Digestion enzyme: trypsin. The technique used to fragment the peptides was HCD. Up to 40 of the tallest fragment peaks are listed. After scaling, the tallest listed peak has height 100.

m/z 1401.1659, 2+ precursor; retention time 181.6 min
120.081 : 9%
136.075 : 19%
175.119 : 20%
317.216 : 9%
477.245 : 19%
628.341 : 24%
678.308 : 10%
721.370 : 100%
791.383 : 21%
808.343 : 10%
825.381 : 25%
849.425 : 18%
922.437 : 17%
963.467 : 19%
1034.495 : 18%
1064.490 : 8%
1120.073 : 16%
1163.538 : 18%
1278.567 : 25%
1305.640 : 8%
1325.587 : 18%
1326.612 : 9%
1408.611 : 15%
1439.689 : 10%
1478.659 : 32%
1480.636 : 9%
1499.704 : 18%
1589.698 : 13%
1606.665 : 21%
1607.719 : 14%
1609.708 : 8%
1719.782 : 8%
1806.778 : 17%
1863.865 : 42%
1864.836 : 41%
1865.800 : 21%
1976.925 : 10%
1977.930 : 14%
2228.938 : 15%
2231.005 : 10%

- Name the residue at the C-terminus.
  Lysine (K).

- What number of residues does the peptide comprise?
  Residue count: 25.

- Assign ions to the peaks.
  [(120.081, "imm. F"), (136.075, "imm. Y"), (317.216, "y3"), (477.245, "y4"), (678.308, "b6-H2O"), (721.370, "y6"), (808.343, "b7-NH3"), (825.381, "b7"), (849.425, "y7"), (963.467, "y8"), (1034.495, "y9"), (1064.490, "b10-H2O"), (1163.538, "y10"), (1278.567, "y11"), (1305.640, "b12-H2O"), (1478.659, "y13"), (1589.698, "y14-NH3"), (1719.782, "y15"), (1863.865, "y17"), (1976.925, "y18"), (1977.930, "y18 13C")]

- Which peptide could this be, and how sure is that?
  IAFNSYELGSLQAEDEANQPFC[+57.0215]AVK - very high, 99%

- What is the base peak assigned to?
  m/z 721.370 is identified as y6, representing the last 6 residues (PFCAVK), charge 1+.

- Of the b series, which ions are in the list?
  b7.